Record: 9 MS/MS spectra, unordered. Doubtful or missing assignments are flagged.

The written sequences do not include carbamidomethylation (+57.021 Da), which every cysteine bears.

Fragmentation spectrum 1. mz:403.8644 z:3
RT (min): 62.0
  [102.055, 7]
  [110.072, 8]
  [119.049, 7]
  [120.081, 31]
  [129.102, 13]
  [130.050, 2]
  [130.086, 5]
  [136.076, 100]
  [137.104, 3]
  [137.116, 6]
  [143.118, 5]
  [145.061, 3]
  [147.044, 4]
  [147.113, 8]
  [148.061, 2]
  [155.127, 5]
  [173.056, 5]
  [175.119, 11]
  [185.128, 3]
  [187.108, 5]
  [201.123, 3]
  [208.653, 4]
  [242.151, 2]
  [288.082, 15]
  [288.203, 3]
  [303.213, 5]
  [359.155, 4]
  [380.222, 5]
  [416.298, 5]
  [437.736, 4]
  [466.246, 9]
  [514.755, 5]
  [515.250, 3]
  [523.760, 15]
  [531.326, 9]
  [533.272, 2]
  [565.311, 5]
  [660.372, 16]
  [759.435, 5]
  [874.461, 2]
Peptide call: YN[Deamidated]GDVEDIKR
Match confidence: high
Competing matches: none found
Molecular formula: C51H80N14O20 | From protein: LIM domain only protein 7 (LMO7, Q8WWI1) | Organism: Homo sapiens | Order taken from the database: none
Annotated peaks:
102.055	E immonium
136.076	Y immonium
145.061	int. N[Deamidated]G-CO
173.056	int. N[Deamidated]G
175.119	y1
208.653	y3++
288.082	int. N[Deamidated]GD
303.213	y2
380.222	y6++
416.298	y3
437.736	y7++
466.246	y8++
514.755	y9-H2O++
515.250	y9-NH3++
523.760	y9++
531.326	y4
660.372	y5
759.435	y6
874.461	y7

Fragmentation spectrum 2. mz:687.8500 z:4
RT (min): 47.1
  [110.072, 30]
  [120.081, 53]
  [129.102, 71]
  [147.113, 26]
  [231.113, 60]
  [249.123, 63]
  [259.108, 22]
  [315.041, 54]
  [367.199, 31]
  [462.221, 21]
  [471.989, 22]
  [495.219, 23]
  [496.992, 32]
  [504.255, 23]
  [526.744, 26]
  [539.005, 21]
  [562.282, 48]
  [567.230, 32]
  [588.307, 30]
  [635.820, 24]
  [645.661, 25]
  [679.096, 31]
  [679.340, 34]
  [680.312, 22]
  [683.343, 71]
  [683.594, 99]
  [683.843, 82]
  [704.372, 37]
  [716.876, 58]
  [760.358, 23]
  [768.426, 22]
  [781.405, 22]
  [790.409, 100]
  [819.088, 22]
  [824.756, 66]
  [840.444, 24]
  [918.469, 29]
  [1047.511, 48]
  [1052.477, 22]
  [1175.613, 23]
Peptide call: EFGGGHIKDEVFGTVKEDVSLHGYK
Match confidence: fairly high
Competing matches: none found
Molecular formula: C124H186N32O39 | From protein: Twinfilin-1 (TWF1, Q12792) | Organism: Homo sapiens | Order taken from the database: E1-F2, G3-V11, G13-V15, D18-V19, S20-L21, G23-Y24
Annotated peaks:
110.072	H immonium
120.081	F immonium
129.102	y1-H2O
147.113	y1
249.123	a2
259.108	b2-H2O
367.199	y3
462.221	b9-H2O++
504.255	y4
526.744	b10-H2O++
567.230	b6-H2O
588.307	y10++
680.312	b7-H2O
683.343	precursor-H2O++++
683.594	precursor-NH3++++
683.843	precursor-NH3++++ iso1
704.372	y6
716.876	y13++
781.405	y14-H2O++
790.409	y14++
824.756	y23+++
918.469	y8
1047.511	y9
1052.477	b10-H2O
1175.613	y10

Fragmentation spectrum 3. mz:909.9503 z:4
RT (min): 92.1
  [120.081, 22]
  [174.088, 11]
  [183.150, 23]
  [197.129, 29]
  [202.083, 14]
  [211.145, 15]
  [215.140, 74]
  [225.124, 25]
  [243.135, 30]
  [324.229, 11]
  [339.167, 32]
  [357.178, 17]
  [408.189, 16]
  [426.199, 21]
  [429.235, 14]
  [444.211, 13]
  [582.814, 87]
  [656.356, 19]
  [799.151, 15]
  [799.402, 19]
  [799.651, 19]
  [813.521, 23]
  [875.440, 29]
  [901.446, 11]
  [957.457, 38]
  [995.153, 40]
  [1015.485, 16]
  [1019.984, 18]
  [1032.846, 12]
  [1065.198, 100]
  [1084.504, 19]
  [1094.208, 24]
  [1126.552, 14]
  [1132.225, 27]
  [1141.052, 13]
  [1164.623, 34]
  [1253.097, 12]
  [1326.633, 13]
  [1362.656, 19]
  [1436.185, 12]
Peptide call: ELNSPILFAFSHLESSDGEAGRDPPAKDVMPGPR
Match confidence: fairly high
Competing matches: none found
Molecular formula: C159H246N44O52S | From protein: Adhesion G protein-coupled receptor E5 (ADGRE5, P48960) | Organism: Homo sapiens | Order taken from the database: E1-L2, F8-A9, S11-H12, S15-D17, G18-D23, P24-D28, V29-R34
Annotated peaks:
120.081	F immonium
174.088	int. NS-CO
183.150	int. PI-CO
202.083	int. NS
211.145	int. PI
215.140	a2
225.124	b2-H2O
243.135	b2
324.229	int. PIL
339.167	b3-H2O
357.178	b3
426.199	b4-H2O
444.211	b4
582.814	y11++
656.356	y6
875.440	y17++
957.457	y27+++
995.153	y28+++
1019.984	y20++
1032.846	y29+++
1065.198	y30+++
1084.504	y21++
1094.208	y31+++
1132.225	y32+++
1141.052	y22++
1164.623	y11
1253.097	y24++
1326.633	y25++

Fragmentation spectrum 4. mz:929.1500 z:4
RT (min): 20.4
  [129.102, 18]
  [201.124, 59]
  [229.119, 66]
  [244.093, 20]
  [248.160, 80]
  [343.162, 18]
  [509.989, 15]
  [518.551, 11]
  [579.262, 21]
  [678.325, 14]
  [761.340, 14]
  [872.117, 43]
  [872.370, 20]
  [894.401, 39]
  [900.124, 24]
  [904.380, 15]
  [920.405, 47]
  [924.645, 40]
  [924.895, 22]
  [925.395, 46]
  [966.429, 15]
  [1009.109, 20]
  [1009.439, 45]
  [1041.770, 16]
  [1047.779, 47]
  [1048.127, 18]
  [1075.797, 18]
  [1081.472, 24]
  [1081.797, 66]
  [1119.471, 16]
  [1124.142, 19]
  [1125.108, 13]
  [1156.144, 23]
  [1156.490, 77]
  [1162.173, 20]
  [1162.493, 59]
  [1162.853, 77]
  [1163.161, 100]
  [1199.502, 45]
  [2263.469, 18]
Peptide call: VENETDEGDKAQDGENEKNSEKEQDSEVSEDTK isolated at M+1
Match confidence: medium
Competing matches: VENETDEGDKAQDGEN[Deamidated]EKNSEKEQDSEVSEDTK (very low); VENETDEGDKAQDGENEKN[Deamidated]SEKEQDSEVSEDTK (very low)
From protein: SWI/SNF complex subunit SMARCC1 (SMARCC1, Q92922) | Organism: Homo sapiens
Annotated peaks (best match):
129.102	y1-H2O
201.124	a2
229.119	b2
248.160	y2
343.162	b3
579.262	y5
678.325	y6
761.340	y20+++
894.401	y8
924.645	precursor-NH3++++
924.895	precursor-NH3++++ iso1
1009.109	y27+++
1009.439	y9
1119.471	y10-H2O
1124.142	y30+++
1162.173	y31+++

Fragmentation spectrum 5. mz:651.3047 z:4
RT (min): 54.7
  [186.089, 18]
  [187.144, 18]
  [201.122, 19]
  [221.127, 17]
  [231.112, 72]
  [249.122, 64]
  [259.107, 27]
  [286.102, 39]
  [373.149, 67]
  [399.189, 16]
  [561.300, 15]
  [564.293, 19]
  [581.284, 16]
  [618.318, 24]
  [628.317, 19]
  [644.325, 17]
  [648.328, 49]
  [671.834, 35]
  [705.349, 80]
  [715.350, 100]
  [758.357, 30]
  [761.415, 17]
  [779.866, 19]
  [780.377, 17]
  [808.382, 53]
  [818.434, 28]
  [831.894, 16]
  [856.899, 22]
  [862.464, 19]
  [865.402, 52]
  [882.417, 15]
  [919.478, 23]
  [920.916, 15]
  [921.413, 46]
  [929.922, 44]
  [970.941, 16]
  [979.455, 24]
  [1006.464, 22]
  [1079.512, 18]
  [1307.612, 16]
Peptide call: DSTIQVVENGESSQGRFSVQMFR isolated at M+1
Match confidence: fairly high
Competing matches: DSTIQ[Deamidated]VVENGESSQGRFSVQMFR (very low)
Molecular formula: C109H173N33O39S | From protein: Uromodulin (UMOD, P07911) | Organism: Homo sapiens | Order taken from the database: D1-V6, G15-V19, Q20-R23
Annotated peaks (best match):
286.102	b3-H2O
399.189	b4-H2O
564.293	y9++
581.284	y4
628.317	y10++
644.325	b6
671.834	y11++
715.350	y12++
779.866	y13++
808.382	y14++
856.899	y15-NH3++
865.402	y15++
920.916	y16-H2O++
921.413	y16-NH3++
929.922	y16++
970.941	y17-NH3++
979.455	y17++

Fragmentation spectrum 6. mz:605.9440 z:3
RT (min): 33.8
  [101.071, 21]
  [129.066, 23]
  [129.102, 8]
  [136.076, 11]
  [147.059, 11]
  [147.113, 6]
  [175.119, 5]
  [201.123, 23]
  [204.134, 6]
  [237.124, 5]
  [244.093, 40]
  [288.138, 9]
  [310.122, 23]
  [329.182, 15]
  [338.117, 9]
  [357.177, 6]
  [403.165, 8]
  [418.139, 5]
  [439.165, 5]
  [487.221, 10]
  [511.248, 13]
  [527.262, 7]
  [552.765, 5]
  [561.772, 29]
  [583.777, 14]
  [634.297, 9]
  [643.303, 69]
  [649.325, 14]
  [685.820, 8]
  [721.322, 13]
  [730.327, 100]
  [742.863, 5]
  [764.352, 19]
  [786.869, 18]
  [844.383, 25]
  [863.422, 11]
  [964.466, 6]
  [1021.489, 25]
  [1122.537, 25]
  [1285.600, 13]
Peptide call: [Carbamyl]-GADIMYTGTVDCWRK
Match confidence: high
Competing matches: none found
Molecular formula: C77H118N22O25S2 | Order taken from the database: G1-M5, C12-R14
Annotated peaks:
129.102	y1-H2O
136.076	Y immonium
147.113	y1
511.248	y8++
552.765	y9-H2O++
561.772	y9++
634.297	y10-H2O++
643.303	y10++
649.325	y4
764.352	y5
863.422	y6
964.466	y7
1021.489	y8
1122.537	y9
1285.600	y10

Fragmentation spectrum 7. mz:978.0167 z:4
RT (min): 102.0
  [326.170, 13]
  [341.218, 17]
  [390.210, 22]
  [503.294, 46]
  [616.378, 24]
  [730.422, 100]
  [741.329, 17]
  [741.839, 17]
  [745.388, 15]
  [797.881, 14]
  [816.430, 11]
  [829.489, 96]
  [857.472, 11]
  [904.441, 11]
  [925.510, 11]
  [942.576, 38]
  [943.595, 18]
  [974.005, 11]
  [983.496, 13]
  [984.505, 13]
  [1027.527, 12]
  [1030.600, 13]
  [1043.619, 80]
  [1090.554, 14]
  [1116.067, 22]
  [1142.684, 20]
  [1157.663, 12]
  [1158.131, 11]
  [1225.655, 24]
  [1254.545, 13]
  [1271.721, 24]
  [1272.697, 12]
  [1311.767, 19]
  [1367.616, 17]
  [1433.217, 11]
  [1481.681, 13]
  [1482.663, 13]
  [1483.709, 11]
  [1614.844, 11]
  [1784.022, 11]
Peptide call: AYTNFDAERDALNIETAIKTKGVDEVTIVNILTNR isolated at M+1
Match confidence: fairly high
Competing matches: none found
Molecular formula: C170H279N47O58 | From protein: Annexin A2 (ANXA2, P07355) | Organism: Homo sapiens | Order taken from the database: A1-A11, E15-D24, T33-R35
Annotated peaks:
341.218	int. LNI
390.210	y3
503.294	y4
616.378	y5
730.422	y6
741.329	b13++
797.881	b14++
829.489	y7
942.576	y8
1043.619	y9
1142.684	y10
1157.663	y21++
1254.545	b11
1271.721	y11
1367.616	b12
1433.217	b26++
1481.681	b13

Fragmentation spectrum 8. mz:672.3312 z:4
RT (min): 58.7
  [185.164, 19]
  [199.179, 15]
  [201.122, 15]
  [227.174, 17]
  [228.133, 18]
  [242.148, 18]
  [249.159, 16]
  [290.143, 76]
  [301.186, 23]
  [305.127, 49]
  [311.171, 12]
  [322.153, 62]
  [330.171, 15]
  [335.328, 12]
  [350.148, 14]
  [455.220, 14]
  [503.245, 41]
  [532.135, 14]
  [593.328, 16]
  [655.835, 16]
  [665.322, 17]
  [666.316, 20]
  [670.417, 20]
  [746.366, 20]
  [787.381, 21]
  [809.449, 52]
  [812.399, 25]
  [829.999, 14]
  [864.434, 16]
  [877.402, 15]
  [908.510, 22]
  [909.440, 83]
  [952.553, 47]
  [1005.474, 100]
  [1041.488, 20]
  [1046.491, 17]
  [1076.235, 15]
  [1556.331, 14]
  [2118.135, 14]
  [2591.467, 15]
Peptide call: WYVVQTNYDRWKHPFFLDDR isolated at M+1
Match confidence: fairly high
Competing matches: none found
Molecular formula: C128H173N33O32 | From protein: Acid ceramidase (ASAH1, Q13510) | Organism: Homo sapiens | Order taken from the database: W1-Y2, V4-Q5, T6-K12, F16-D18, D19-R20
Annotated peaks:
228.133	int. VQ
290.143	y2
322.153	a2
350.148	b2
455.220	y7++
665.322	y5
746.366	y17+++
812.399	y6
909.440	y7
1005.474	y15++
1046.491	y8

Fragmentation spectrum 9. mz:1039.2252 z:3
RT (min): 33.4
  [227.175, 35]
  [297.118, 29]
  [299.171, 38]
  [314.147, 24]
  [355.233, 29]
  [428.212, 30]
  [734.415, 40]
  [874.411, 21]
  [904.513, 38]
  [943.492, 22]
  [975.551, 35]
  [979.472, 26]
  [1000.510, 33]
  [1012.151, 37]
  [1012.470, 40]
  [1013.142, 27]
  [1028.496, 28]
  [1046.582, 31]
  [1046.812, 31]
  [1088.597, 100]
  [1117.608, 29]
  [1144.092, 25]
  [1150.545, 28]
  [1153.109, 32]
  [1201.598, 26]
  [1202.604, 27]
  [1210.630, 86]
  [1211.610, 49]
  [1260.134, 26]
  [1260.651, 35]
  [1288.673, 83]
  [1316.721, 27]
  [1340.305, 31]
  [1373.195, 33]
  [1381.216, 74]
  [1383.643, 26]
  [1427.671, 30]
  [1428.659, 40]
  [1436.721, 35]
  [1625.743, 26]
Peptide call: IIQGQGVDEPLSETGFKQAAAAGIFLNNVK
Match confidence: fairly high
Competing matches: none found
Molecular formula: C139H223N37O44 | From protein: Fructose-2,6-bisphosphatase TIGAR (TIGAR, Q9NQ88) | Organism: Homo sapiens | Order taken from the database: G4-Q5, G6-V7, P10-K17, Q18-A20, G23-I24, F25-K30
Annotated peaks:
227.175	b2
299.171	int. IQG
314.147	int. QGQ
355.233	b3
734.415	y6
904.513	y8
975.551	y9
1046.582	y10
1088.597	y21++
1144.092	y22-H2O++
1153.109	y22++
1201.598	y23-H2O++
1210.630	y23++
1288.673	y25++
1316.721	y13
1381.216	y27++
1436.721	y28-NH3++

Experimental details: Derived from Homo sapiens. Proteolysis was carried out with trypsin. MS2 fragmentation method: HCD.